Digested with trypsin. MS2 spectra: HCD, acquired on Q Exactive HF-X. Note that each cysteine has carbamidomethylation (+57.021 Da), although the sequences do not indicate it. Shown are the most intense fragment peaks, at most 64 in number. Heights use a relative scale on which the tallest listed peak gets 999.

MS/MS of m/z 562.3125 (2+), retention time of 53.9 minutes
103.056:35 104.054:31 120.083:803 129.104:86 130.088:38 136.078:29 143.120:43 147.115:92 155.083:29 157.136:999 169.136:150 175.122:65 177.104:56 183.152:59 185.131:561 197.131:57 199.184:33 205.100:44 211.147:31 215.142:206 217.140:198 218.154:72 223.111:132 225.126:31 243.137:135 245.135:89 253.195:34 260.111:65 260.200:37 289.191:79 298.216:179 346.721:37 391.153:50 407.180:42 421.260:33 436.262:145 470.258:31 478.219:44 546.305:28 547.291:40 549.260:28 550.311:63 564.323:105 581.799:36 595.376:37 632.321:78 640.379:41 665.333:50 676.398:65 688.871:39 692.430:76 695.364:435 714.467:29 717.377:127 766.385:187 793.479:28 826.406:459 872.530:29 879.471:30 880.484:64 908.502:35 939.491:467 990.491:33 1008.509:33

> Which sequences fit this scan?
AILMMQFAAK
Match probability: 0.99

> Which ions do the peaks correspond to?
{"y1+ +K": 147.115, "y2+ +A": 218.154, "y3+ +A": 289.191, "y4+ +F": 436.262, "y5+ +Q": 564.323, "y6+ +M": 695.364, "y7+ +M": 826.406, "y8+ +L": 939.491, "b2+ +AI": 185.131, "b3+ +L": 298.216, "y1-H2O+": 129.104, "y1-NH3+": 130.088, "y5-NH3+": 547.291, "a2+": 157.136, "int(LM-CO)": 217.140, "int(LM)": 245.135, "int(MQ)": 260.111, "int(MMQ)": 391.153, "int(MQF)": 407.180, "int(MQFA)": 478.219, "immonium M": 104.054, "immonium F": 120.083}